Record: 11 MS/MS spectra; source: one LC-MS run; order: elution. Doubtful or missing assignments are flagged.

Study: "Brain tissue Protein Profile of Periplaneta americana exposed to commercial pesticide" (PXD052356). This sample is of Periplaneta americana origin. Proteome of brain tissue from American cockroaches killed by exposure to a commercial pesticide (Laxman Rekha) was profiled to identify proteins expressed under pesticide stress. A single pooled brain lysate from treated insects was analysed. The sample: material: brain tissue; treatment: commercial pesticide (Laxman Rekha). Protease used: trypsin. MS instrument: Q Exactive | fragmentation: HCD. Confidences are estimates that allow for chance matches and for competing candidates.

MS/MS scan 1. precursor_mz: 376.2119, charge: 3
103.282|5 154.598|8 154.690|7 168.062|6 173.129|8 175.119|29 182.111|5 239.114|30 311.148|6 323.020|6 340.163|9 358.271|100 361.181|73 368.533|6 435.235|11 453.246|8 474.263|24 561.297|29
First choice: THTLLSLGER, 0.99
PTMs: none; Formula: C48H83N15O16; Bonds covered: 7 of 9; Termini: one end was not made by the enzyme
Peak identities:
ion	m/z
y1	175.119
b2	239.114
b3	340.163
y3	361.181
b4-H2O	435.235
b4	453.246
y4	474.263
y5	561.297

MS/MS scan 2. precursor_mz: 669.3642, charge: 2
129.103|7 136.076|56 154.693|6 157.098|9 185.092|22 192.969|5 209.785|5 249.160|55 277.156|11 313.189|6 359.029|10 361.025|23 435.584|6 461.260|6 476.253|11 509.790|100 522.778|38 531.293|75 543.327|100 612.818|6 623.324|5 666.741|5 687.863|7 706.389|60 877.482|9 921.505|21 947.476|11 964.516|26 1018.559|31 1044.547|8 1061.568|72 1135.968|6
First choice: LYPSK(carb)YPLSAR, 0.90
PTMs: carbamylation on K5; Formula: C62H96N16O17; Bonds covered: 6 of 10
Peak identities:
ion	m/z
imm. Y	136.076
int. PS-CO	157.098
int. PS	185.092
a2	249.160
b2	277.156
y9-NH3^2+	522.778
y9^2+	531.293
y5	543.327
y10^2+	612.818
y6	706.389
y7	877.482
y8-NH3	947.476
y8	964.516
y9-NH3	1044.547
y9	1061.568

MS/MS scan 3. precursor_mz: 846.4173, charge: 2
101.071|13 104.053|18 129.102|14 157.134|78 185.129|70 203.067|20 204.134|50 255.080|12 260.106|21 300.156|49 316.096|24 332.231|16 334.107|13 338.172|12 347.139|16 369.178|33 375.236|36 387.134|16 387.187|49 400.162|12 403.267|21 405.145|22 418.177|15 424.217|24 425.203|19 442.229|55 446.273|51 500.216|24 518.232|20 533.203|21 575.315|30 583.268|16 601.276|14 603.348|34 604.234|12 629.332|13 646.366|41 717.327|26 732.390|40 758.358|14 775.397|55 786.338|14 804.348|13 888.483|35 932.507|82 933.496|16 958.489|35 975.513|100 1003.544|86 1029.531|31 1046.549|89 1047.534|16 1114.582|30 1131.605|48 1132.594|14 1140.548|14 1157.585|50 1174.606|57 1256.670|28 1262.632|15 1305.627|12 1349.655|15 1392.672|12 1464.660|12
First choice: ALDSMQASLEAEAK(carb)GK, 0.90
PTMs: carbamylation on K14; Formula: C69H118N20O27S; Bonds covered: 12 of 15
Peak identities:
ion	m/z
imm. Q	101.071
imm. M	104.053
y1-H2O	129.102
a2	157.134
b2	185.129
int. DS	203.067
y2	204.134
int. MQ	260.106
b3	300.156
int. DSM-H2O	316.096
int. DSM	334.107
int. SMQ	347.139
b4-H2O	369.178
y3	375.236
b4	387.187
int. SMQA	418.177
y4	446.273
b5-H2O	500.216
b5	518.232
y5	575.315
y6-NH3	629.332
b7	717.327
y7	775.397
b8-H2O	786.338
b8	804.348
y8	888.483
y9-NH3	958.489
y9	975.513
y10-NH3	1029.531
y10	1046.549
y11-NH3	1157.585
y11	1174.606
y13	1392.672

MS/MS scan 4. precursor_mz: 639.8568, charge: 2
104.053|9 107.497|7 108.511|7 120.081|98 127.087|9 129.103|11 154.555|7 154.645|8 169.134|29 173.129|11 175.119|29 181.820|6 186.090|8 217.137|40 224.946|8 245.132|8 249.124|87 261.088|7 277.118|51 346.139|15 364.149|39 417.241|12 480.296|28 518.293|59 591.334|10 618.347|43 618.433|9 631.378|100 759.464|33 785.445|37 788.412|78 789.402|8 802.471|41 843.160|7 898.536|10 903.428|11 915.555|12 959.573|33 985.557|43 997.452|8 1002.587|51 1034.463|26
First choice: FESLK(carb)LTIER, 0.90
PTMs: carbamylation on K5; Formula: C57H95N15O18; Bonds covered: 7 of 9
Peak identities:
ion	m/z
imm. F	120.081
y1	175.119
a2	249.124
b2	277.118
b3-H2O	346.139
b3	364.149
y3	417.241
y4	518.293
y5	631.378
y6-NH3	785.445
y6	802.471
y7-NH3	898.536
y7	915.555
y8-NH3	985.557
y8	1002.587

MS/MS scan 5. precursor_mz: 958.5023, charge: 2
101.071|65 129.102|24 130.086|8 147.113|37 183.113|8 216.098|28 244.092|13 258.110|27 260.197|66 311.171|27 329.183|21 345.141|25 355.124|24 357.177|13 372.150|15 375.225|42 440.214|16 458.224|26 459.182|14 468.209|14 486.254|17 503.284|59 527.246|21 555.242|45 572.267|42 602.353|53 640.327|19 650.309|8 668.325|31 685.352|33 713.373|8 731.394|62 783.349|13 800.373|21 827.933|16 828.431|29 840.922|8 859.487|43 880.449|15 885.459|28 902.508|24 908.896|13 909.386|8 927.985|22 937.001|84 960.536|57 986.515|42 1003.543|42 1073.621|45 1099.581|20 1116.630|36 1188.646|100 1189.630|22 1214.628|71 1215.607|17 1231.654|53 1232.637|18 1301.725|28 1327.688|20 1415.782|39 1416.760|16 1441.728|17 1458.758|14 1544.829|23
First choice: LSQENLDLTK(carb)EVQDLK, 0.90
PTMs: carbamylation on K10; Formula: C81H138N22O31; Bonds covered: 12 of 15
Peak identities:
ion	m/z
imm. Q	101.071
y1-H2O	129.102
y1-NH3	130.086
y1	147.113
b2-H2O	183.113
int. SQ	216.098
int. EN	244.092
int. QE	258.110
y2	260.197
b3-H2O	311.171
b3	329.183
int. SQE	345.141
int. ENL	357.177
int. QEN	372.150
y3	375.225
b4-H2O	440.214
b4	458.224
int. SQEN	459.182
y4-NH3	486.254
y4	503.284
b5-NH3	555.242
b5	572.267
y5	602.353
b6-NH3	668.325
b6	685.352
y6	731.394
b7-NH3	783.349
b7	800.373
b15^2+	885.459
y8-NH3	986.515
y8	1003.543
y9	1116.630
y10-NH3	1214.628
y10	1231.654

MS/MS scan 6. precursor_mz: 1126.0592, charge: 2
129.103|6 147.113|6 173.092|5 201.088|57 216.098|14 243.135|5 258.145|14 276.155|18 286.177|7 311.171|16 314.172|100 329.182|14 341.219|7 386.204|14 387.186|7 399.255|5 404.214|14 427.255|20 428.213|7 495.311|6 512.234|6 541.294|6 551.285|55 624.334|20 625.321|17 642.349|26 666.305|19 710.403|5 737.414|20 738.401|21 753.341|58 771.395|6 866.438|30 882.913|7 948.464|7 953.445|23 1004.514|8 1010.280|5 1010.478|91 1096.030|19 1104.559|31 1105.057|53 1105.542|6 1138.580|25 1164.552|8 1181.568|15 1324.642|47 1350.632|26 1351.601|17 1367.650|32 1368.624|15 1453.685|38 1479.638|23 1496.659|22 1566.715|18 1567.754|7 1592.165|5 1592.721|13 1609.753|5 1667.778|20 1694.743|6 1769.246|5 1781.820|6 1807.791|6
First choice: AELLNTLEGEK(carb)GSLSDFQEK, 0.90
PTMs: carbamylation on K11; Formula: C96H155N25O37; Bonds covered: 17 of 19
Peak identities:
ion	m/z
y1-H2O	129.103
y1	147.113
a2	173.092
b2	201.088
int. NT	216.098
int. EL	243.135
y2-H2O	258.145
y2	276.155
a3	286.177
int. LNT-H2O	311.171
b3	314.172
int. LNT	329.182
int. LLN	341.219
y3-H2O	386.204
y3-NH3	387.186
y3	404.214
b4	427.255
b5	541.294
y4	551.285
b6-H2O	624.334
b6-NH3	625.321
b6	642.349
y5	666.305
b7-H2O	737.414
b7-NH3	738.401
y6	753.341
y7	866.438
y8	953.445
y9	1010.478
y10-NH3	1164.552
y10	1181.568
y12-NH3	1350.632
y12	1367.650
y13-NH3	1479.638
y13	1496.659
y14-NH3	1592.721
y14	1609.753

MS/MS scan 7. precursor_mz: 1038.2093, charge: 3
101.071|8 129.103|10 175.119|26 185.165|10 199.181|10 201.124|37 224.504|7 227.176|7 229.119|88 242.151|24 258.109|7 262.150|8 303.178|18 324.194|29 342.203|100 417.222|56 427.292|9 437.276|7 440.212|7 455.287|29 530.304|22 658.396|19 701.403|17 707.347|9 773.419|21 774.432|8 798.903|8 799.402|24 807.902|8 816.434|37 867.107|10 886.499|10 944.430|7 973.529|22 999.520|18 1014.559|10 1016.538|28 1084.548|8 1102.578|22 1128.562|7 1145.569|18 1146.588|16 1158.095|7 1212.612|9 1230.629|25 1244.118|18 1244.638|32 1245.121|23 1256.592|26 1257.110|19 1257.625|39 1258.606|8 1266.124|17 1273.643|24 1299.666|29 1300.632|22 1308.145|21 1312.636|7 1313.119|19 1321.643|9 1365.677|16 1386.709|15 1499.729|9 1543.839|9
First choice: unknown

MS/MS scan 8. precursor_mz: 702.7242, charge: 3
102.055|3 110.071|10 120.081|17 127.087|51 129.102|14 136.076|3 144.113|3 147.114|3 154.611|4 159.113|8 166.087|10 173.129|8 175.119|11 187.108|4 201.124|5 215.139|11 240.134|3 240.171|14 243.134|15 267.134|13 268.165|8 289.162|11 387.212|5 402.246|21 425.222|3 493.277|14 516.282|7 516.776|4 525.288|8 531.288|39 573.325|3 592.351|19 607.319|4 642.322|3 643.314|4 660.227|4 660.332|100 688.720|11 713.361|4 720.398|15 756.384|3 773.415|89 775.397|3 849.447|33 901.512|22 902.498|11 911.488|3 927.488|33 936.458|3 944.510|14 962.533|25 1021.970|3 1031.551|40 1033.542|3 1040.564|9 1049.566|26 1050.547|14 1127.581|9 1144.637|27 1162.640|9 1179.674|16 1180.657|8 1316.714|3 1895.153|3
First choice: LEIHVQELSIK(carb)IEELNR, 0.90
PTMs: carbamylation on K11; Formula: C92H156N26O30; Bonds covered: 14 of 16
Peak identities:
ion	m/z
imm. E	102.055
imm. H	110.071
int. LS-CO	173.129
y1	175.119
int. LS	201.124
a2	215.139
b2	243.134
y2	289.162
y6^2+	387.212
y3	402.246
b7^2+	425.222
b4	493.277
b9-H2O^2+	516.282
b9-NH3^2+	516.776
b9^2+	525.288
y4	531.288
b5	592.351
y5-H2O	642.322
y5-NH3	643.314
y5	660.332
b6	720.398
y6-NH3	756.384
y6	773.415
b7	849.447
y7-NH3	927.488
y7	944.510
b8	962.533
b9-H2O	1031.551
y8-NH3	1040.564
b9	1049.566
y9	1144.637
b10	1162.640
b11-NH3	1316.714

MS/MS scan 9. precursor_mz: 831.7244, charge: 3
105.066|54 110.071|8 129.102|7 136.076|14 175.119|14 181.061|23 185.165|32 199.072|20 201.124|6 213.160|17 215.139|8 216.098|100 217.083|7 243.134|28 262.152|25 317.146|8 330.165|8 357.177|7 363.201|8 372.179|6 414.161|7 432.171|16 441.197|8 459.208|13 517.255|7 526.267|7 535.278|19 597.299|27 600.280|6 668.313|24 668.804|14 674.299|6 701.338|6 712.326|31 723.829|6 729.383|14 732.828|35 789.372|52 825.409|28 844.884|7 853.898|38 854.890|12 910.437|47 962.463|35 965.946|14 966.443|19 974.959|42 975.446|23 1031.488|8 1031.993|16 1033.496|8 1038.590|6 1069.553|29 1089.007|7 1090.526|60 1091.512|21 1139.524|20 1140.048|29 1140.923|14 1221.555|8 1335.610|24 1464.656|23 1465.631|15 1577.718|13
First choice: SQTDLELEIENMGAHLN(deam)AYTSR, 0.99
PTMs: deamidation on N17; Formula: C104H165N29O40S; Bonds covered: 20 of 21
Peak identities:
ion	m/z
imm. H	110.071
imm. Y	136.076
y1	175.119
b2-NH3	199.072
int. LE-CO	215.139
b2	216.098
int. TD	217.083
int. LE	243.134
y2	262.152
b3	317.146
int. TDL	330.165
int. IEN	357.177
y3	363.201
int. ELE	372.179
b4-H2O	414.161
b4	432.171
int. TDLE	459.208
y9^2+	517.255
y4	526.267
y5	597.299
y12^2+	668.313
b6	674.299
y6	712.326
y13-H2O^2+	723.829
y13^2+	732.828
y14^2+	789.372
y7	825.409
y15-H2O^2+	844.884
y15^2+	853.898
y16^2+	910.437
y8	962.463
y17-H2O^2+	965.946
y17-NH3^2+	966.443
y17^2+	974.959
b18-H2O^2+	975.446
y18^2+	1031.488
y18^2+ iso1	1031.993
y9	1033.496
y19^2+	1089.007
y10	1090.526
y20^2+	1139.524
y11	1221.555
y12	1335.610
y13	1464.656
y14	1577.718

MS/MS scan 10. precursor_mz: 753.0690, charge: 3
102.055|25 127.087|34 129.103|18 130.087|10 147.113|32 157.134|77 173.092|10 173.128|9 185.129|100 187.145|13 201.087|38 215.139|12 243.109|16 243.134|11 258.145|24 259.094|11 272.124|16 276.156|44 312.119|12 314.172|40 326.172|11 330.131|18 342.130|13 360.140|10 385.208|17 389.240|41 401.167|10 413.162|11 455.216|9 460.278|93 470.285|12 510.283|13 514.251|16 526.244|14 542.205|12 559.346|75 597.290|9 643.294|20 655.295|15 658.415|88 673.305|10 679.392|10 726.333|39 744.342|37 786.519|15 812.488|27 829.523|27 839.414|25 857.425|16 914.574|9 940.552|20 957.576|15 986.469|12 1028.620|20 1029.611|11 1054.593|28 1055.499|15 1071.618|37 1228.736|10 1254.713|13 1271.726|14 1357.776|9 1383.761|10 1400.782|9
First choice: LAEAEETIESLNQK(carb)VVALEK, 0.90
PTMs: carbamylation on K14; Formula: C97H165N25O36; Bonds covered: 17 of 19
Peak identities:
ion	m/z
imm. E	102.055
y1-H2O	129.103
y1-NH3	130.087
y1	147.113
a2	157.134
int. AE-CO	173.092
b2	185.129
int. TI-CO	187.145
int. AE	201.087
int. TI	215.139
int. NQ	243.109
int. IE	243.134
y2-H2O	258.145
int. EE	259.094
int. AEA	272.124
y2	276.156
int. EAE-H2O	312.119
b3	314.172
int. EAE	330.131
int. EET-H2O	342.130
int. EET	360.140
b4	385.208
y3	389.240
int. AEAE	401.167
y4	460.278
y8-H2O^2+	470.285
b5	514.251
y5	559.346
b6	643.294
y6	658.415
b7-H2O	726.333
b7	744.342
y7-NH3	812.488
y7	829.523
b8-H2O	839.414
b8	857.425
y8-NH3	940.552
y8	957.576
b9	986.469
y9-NH3	1054.593
b10-H2O	1055.499
y9	1071.618
y11-NH3	1254.713
y11	1271.726
y12-NH3	1383.761
y12	1400.782

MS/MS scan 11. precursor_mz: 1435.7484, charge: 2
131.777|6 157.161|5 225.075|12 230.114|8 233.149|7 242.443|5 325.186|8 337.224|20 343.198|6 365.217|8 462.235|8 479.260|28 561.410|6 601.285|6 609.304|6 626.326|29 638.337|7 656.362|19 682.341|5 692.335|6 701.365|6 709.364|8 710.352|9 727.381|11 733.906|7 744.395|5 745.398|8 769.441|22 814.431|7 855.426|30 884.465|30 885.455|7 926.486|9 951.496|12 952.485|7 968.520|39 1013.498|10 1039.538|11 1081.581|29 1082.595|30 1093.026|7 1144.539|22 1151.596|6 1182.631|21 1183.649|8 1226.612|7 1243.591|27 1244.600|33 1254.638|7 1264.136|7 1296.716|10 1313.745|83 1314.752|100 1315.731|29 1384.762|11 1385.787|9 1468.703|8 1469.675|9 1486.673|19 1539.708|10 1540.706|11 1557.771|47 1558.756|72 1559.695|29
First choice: LAVDKELDEMVNEAPGPINFTQLLTL, 0.90
PTMs: none; Formula: C128H208N30O42S; Bonds covered: 9 of 25; Termini: one end was not made by the enzyme
Peak identities:
ion	m/z
y2	233.149
int. PIN	325.186
int. VDK	343.198
int. PGPI	365.217
int. PGPIN	479.260
int. PGPINF	626.326
b6-H2O	638.337
b6	656.362
b7	769.441
b8	884.465
b18-H2O^2+	952.485
b9	1013.498
b10	1144.539
b11-NH3	1226.612
b11	1243.591
b11 iso1	1244.600
b23-NH3^2+	1254.638
y12-NH3	1296.716
y12	1313.745
y12 iso1	1314.752
y13	1384.762
b13-H2O	1468.703
b13-NH3	1469.675
b13	1486.673
b14-H2O	1539.708
b14-NH3	1540.706
b14	1557.771